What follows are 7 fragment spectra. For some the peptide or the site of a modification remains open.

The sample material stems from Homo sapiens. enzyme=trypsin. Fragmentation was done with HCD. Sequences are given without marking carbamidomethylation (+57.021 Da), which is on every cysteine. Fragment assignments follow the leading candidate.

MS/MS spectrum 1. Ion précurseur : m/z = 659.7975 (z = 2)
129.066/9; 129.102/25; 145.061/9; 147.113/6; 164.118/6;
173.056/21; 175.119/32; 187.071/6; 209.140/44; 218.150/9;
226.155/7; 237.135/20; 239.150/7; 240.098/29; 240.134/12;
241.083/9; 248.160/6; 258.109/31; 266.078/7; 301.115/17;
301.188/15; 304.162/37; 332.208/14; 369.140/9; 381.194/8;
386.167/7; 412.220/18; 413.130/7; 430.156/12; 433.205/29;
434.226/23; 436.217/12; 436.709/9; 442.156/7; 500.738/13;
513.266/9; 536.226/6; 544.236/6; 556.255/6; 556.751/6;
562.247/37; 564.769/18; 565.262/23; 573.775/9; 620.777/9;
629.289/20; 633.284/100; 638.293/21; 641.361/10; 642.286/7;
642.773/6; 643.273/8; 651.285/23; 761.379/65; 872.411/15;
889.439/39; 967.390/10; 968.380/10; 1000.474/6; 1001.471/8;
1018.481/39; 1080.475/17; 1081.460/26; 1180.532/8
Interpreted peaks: 175.119 [y1], 304.162 [y2], 433.205 [y3], 562.247 [y4], 633.284 [y5], 761.379 [y6], 381.194 [y6^2+], 889.439 [y7], 1018.481 [y8], 573.775 [y9^2+], 173.056 [b1], 301.115 [b2], 430.156 [b3], 544.236 [y4-H2O], 872.411 [y7-NH3], 436.217 [y7-H2O^2+], 436.709 [y7-NH3^2+], 1000.474 [y8-H2O], 500.738 [y8-H2O^2+], 564.769 [y9-H2O^2+], 565.262 [y9-NH3^2+], 413.130 [b3-NH3], 145.061 [a1], 651.285 [prec-NH3^2+], 240.098 [internal QE-H2O], 258.109 [internal QE], 386.167 [internal QEQ]
Possible identities:
  [Carbamyl]-EQEQKAEEER (confidence 99%)
Calculated monoisotopic mass: 1317.5797 Da | Protein's organism: Homo sapiens | Measured neutral mass: 1317.580 Da

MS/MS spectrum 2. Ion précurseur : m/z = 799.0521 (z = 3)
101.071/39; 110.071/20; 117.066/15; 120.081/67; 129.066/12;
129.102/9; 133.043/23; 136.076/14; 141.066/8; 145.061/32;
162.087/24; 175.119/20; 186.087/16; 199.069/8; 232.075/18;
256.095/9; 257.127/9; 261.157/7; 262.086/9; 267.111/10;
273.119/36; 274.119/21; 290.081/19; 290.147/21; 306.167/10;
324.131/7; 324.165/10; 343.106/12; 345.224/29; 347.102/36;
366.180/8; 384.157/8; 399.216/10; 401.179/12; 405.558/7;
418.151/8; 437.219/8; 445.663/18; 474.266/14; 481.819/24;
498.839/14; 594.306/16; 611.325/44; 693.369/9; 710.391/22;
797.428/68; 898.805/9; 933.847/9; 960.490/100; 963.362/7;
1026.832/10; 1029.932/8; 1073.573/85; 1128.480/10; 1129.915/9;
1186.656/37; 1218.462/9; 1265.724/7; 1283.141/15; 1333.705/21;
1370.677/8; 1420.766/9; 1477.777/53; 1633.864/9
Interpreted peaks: 175.119 [y1], 345.224 [y3], 474.266 [y4], 611.325 [y5], 306.167 [y5^2+], 710.391 [y6], 797.428 [y7], 399.216 [y7^2+], 960.490 [y8], 1073.573 [y9], 1186.656 [y10], 1420.766 [y12], 1477.777 [y13], 1633.864 [y15], 145.061 [b2], 273.119 [b3], 401.179 [b4], 693.369 [y6-NH3], 256.095 [b3-NH3], 117.066 [a2], 186.087 [internal GQ], 232.075 [internal AC], 262.086 [internal CE-CO], 290.081 [internal CE], 324.131 [internal HEG], 324.165 [internal SVH], 347.102 [internal CEG], 366.180 [internal VHE], 101.071 [immonium Q], 110.071 [immonium H], 120.081 [immonium F], 133.043 [immonium C(cam)], 136.076 [immonium Y]
Possible identities:
  SGQQACEGVGSFLLYSVHEGIR as its M+1 isotope (confidence 90%)
Calculated monoisotopic mass: 2393.1434 Da | Protein's organism: Homo sapiens | Measured neutral mass: 2394.134 Da (M+1 peak)

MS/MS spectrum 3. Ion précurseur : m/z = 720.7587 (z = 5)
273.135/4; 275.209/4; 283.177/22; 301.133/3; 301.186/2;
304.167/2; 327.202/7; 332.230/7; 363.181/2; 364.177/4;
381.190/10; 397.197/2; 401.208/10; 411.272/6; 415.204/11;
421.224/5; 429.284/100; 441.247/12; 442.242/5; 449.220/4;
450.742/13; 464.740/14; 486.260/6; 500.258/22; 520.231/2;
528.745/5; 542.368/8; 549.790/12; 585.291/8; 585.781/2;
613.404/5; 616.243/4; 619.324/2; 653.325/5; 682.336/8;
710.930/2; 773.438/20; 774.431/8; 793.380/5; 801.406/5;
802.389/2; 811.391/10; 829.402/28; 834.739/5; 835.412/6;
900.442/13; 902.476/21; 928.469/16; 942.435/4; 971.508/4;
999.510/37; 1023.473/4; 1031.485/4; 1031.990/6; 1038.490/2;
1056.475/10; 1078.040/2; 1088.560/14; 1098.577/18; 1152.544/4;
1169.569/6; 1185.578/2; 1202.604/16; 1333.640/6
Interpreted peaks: 275.209 [y2], 332.230 [y3], 429.284 [y4], 542.368 [y5], 613.404 [y6], 773.438 [y7], 902.476 [y8], 1088.560 [y9], 1202.604 [y10], 1333.640 [y11], 1031.485 [y18^2+], 1152.544 [y20^2+], 802.389 [y21^3+], 834.739 [y22^3+], 381.190 [b3], 682.336 [b6], 829.402 [b7], 415.204 [b7^2+], 928.469 [b8], 464.740 [b8^2+], 999.510 [b9], 500.258 [b9^2+], 1098.577 [b10], 549.790 [b10^2+], 411.272 [y4-H2O], 1185.578 [y10-NH3], 363.181 [b3-H2O], 811.391 [b7-H2O], 801.406 [a7], 971.508 [a9], 273.135 [internal NW-CO], 283.177 [internal PGK], 301.133 [internal NW], 304.167 [internal GFV], 327.202 [internal PTK], 441.247 [internal PTKN], 449.220 [internal PFGF], 616.243 [internal PDGTMN], 619.324 [internal PFGFVA], 653.325 [internal PTKNPD], 1031.990 [y18^2+ isotope]
Possible identities:
  KDHPFGFVAVPTKNPDGTMNLMNWECAIPGKK (confidence 99%)
Calculated monoisotopic mass: 3598.7523 Da | Protein's organism: Homo sapiens | Measured neutral mass: 3598.757 Da

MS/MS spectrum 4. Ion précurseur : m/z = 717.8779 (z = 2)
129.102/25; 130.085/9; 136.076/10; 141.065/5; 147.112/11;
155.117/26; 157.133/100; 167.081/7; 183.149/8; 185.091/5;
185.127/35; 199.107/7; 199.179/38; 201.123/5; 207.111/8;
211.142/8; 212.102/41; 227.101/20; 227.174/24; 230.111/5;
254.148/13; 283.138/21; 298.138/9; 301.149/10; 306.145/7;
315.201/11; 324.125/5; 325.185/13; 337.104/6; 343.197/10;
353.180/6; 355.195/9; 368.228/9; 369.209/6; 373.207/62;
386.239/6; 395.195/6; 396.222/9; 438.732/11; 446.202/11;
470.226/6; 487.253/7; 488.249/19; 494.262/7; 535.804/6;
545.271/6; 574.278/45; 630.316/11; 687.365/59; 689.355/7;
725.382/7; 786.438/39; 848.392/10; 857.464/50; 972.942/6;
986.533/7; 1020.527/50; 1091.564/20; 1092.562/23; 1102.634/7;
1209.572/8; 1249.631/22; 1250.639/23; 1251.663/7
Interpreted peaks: 147.112 [y1], 373.207 [y3], 487.253 [y4], 574.278 [y5], 687.365 [y6], 786.438 [y7], 857.464 [y8], 1020.527 [y9], 1091.564 [y10], 1249.631 [y12], 185.127 [b2], 343.197 [b4], 129.102 [y1-H2O], 130.085 [y1-NH3], 355.195 [y3-H2O], 470.226 [y4-NH3], 325.185 [b4-H2O], 396.222 [b5-H2O], 630.316 [b7-H2O], 157.133 [a2], 315.201 [a4], 199.107 [internal PE-CO], 201.123 [internal LS], 212.102 [internal NP], 227.101 [internal PE], 230.111 [internal GTA], 306.145 [internal AYA], 136.076 [immonium Y], 1092.562 [y10 isotope], 1250.639 [y12 isotope]
Possible identities:
  AIGTAYAVLSNPEK as its M+1 isotope (confidence 90%)
Calculated monoisotopic mass: 1432.7562 Da | Protein's organism: Homo sapiens | Measured neutral mass: 1433.741 Da (M+1 peak)

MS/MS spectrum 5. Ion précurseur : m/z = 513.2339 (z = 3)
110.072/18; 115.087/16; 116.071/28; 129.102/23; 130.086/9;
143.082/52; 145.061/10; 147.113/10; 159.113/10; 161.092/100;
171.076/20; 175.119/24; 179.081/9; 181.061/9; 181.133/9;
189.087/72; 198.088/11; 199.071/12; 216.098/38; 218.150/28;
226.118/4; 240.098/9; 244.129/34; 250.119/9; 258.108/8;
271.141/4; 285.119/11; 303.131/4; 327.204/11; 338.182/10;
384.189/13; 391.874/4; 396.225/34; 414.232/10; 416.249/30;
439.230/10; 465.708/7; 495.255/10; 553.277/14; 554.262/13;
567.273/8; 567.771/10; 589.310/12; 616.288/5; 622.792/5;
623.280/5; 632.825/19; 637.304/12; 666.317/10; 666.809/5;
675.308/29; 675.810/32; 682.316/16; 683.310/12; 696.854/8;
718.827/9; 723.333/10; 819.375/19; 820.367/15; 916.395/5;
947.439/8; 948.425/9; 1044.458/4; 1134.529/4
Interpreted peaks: 175.119 [y1], 338.182 [y2], 439.230 [y3], 553.277 [y4], 682.316 [y5], 819.375 [y6], 947.439 [y7], 567.273 [y9^2+], 675.308 [y11^2+], 718.827 [y12^2+], 189.087 [b2], 465.708 [y7-NH3^2+], 622.792 [y10-H2O^2+], 623.280 [y10-NH3^2+], 171.076 [b2-H2O], 258.108 [b3-H2O], 161.092 [a2], 110.072 [immonium H], 567.771 [y9^2+ isotope], 675.810 [y11^2+ isotope]
Possible identities:
  TSSQ[Deamidated]SVQHENTYR (confidence 50%)
  TSSQSVQ[Deamidated]HENTYR (confidence 45%)
Positional isomers that this scan does not fully resolve.
Protein's organism: Homo sapiens | Measured neutral mass: 1536.680 Da

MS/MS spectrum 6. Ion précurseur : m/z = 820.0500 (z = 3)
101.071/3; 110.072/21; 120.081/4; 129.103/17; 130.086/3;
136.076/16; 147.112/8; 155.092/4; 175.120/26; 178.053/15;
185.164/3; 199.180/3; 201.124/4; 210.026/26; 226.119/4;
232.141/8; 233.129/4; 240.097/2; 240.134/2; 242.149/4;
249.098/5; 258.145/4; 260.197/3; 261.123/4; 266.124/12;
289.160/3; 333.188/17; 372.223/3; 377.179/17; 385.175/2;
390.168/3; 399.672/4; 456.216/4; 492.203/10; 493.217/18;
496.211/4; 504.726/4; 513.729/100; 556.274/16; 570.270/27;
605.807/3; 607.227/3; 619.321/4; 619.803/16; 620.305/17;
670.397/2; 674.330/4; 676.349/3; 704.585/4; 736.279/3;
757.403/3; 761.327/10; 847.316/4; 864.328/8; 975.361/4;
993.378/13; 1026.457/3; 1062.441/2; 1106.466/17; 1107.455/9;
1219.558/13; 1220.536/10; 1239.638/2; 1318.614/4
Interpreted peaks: 175.120 [y1], 377.179 [y3], 492.203 [y4], 607.227 [y5], 736.279 [y6], 864.328 [y7], 993.378 [y8], 1106.466 [y9], 1219.558 [y10], 1318.614 [y11], 266.124 [b2], 399.672 [b8^2+], 456.216 [b9^2+], 1026.457 [b10], 513.729 [b10^2+], 570.270 [b11^2+], 619.803 [b12^2+], 676.349 [b13^2+], 847.316 [y7-NH3], 975.361 [y8-H2O], 249.098 [b2-NH3], 385.175 [b3-H2O], 504.726 [b10-H2O^2+], 101.071 [immonium Q], 110.072 [immonium H], 620.305 [b12^2+ isotope]
Possible identities:
  HQHGSHGGLDIVIIEQEDDSDR as its M+1 isotope (confidence 90%)
Calculated monoisotopic mass: 2456.1316 Da | Protein's organism: Homo sapiens | Measured neutral mass: 2457.128 Da (M+1 peak)

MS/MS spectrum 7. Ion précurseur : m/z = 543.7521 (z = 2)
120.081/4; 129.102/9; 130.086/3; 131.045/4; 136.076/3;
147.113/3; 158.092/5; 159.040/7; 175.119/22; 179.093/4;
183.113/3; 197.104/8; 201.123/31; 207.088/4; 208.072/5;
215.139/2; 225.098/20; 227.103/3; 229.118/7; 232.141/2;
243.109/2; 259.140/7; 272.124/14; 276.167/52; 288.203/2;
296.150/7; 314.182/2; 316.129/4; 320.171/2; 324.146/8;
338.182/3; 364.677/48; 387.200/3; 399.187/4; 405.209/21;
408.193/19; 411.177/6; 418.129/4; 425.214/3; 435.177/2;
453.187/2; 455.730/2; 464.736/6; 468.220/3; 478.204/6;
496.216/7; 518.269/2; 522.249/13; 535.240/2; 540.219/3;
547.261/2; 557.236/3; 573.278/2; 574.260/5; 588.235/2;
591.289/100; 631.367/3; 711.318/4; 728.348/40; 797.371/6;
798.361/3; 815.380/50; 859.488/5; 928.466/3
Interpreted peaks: 175.119 [y1], 276.167 [y2], 405.209 [y3], 591.289 [y4], 296.150 [y4^2+], 728.348 [y5], 364.677 [y5^2+], 815.380 [y6], 408.193 [y6^2+], 928.466 [y7], 464.736 [y7^2+], 159.040 [b1], 272.124 [b2], 496.216 [b4], 158.092 [y1-NH3], 259.140 [y2-NH3], 387.200 [y3-H2O], 573.278 [y4-H2O], 574.260 [y4-NH3], 711.318 [y5-NH3], 797.371 [y6-H2O], 798.361 [y6-NH3], 399.187 [y6-H2O^2+], 455.730 [y7-H2O^2+], 478.204 [b4-H2O], 131.045 [a1], 468.220 [a4], 535.240 [prec-NH3^2+], 183.113 [internal LS-H2O], 197.104 [internal SH-CO], 201.123 [internal LS], 207.088 [internal SH-H2O], 225.098 [internal SH], 316.129 [internal WE], 320.171 [internal LSH-H2O], 324.146 [internal HW], 338.182 [internal LSH], 411.177 [internal SHW], 435.177 [internal HWE-H2O], 453.187 [internal HWE], 540.219 [internal SHWE]
Possible identities:
  [Carbamyl]-DLSHWETR (confidence 99%)
Calculated monoisotopic mass: 1085.4890 Da | Protein's organism: Homo sapiens | Measured neutral mass: 1085.490 Da